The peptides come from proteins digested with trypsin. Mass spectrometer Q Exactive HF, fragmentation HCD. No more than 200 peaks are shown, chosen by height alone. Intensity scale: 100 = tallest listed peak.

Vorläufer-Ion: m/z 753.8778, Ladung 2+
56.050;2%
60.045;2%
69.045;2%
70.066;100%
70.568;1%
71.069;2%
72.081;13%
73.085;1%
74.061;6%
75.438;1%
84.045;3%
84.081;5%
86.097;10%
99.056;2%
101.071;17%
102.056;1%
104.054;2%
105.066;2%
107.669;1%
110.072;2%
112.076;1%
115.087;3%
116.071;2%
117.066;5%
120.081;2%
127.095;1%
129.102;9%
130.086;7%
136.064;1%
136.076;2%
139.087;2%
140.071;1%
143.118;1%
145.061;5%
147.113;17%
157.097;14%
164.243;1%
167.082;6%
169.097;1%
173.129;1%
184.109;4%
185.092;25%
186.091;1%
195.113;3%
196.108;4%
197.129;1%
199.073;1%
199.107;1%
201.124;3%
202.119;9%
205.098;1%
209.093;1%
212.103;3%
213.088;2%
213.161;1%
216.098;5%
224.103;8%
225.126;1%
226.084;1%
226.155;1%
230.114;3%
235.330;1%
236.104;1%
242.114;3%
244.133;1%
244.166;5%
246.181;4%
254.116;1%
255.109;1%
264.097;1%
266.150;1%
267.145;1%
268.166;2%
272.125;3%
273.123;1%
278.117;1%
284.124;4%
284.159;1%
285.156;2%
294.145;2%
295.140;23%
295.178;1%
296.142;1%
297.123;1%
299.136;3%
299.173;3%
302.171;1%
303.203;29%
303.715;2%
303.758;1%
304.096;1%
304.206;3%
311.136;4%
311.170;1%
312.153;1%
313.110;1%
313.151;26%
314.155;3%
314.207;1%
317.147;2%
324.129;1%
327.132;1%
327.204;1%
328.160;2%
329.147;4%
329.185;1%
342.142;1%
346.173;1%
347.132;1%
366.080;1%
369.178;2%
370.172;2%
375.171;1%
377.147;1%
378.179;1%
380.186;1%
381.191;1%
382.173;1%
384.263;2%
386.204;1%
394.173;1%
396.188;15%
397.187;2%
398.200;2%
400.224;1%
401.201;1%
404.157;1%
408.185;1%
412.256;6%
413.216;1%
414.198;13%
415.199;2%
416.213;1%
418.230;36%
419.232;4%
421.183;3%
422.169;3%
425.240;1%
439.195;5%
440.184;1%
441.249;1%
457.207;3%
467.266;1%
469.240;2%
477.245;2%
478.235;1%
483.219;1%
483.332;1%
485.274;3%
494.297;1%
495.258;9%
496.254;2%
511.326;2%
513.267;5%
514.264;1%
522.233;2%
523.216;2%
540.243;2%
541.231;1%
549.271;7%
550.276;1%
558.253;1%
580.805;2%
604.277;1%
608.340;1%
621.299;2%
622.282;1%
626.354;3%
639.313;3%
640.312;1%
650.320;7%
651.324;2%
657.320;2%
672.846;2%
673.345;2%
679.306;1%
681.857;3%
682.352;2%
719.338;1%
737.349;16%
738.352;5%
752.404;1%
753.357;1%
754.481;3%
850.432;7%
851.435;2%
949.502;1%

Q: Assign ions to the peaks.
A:
y(1): 147.11
y(2): 246.18
y(3): 303.20
y(4): 418.23
y(5): 549.27
y(6): 650.32
y(7): 737.35
y(7)^2+: 369.18
y(8): 850.43
y(9): 949.50
y(13)^2+: 681.86
b(2): 145.06
b(3): 242.11
b(4): 329.15
b(5): 457.21
b(6): 558.25
b(7): 657.32
y(1)-H2O: 129.10
y(1)-NH3: 130.09
y(4)-NH3: 401.20
y(7)-H2O: 719.34
y(11)-H2O^2+: 580.81
y(13)-H2O^2+: 672.85
y(13)-NH3^2+: 673.35
b(3)-H2O: 224.10
b(4)-H2O: 311.14
b(5)-H2O: 439.20
b(5)-NH3: 440.18
b(6)-H2O: 540.24
b(6)-NH3: 541.23
b(7)-H2O: 639.31
a(2): 117.07
internal GV: 157.10
internal SP-H2O: 167.08
internal TV-CO: 173.13
internal SP: 185.09
internal TV: 201.12
internal QT-CO: 202.12
internal QT-H2O: 212.10
internal VI: 213.16
internal SQ: 216.10
internal QT: 230.11
internal SPS-H2O: 254.12
internal SPS: 272.13
internal IST-H2O: 284.16
internal PSQ-H2O: 295.14
internal SQT-H2O: 299.14
internal IST: 302.17
internal MN[+0.9840]G: 304.10
internal QTV-H2O: 311.17
internal PSQ: 313.15
internal TVI: 314.21
internal SQT: 317.15
internal QTV: 329.19
internal PSQT: 414.20
internal SQTV: 416.21
internal PSQTV: 513.27
internal PSQTVI: 626.35
S immonium: 60.05
P immonium: 70.07
V immonium: 72.08
T immonium: 74.06
Q-NH3 immonium: 84.05
K-NH3 immonium: 84.08
L/I immonium: 86.10
Q immonium: 101.07
M immonium: 104.05
P immonium isotope: 71.07
V immonium isotope: 73.09
internal PSQ-H2O isotope: 296.14
internal PSQ isotope: 314.16
internal PSQT isotope: 415.20
y(4) isotope: 419.23
y(5) isotope: 550.28
b(7)-H2O isotope: 640.31
y(6) isotope: 651.32
y(7) isotope: 738.35
y(8) isotope: 851.44

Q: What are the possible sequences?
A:
1. GSPSQTVISTMN[+0.9840]GVK - confident, 99%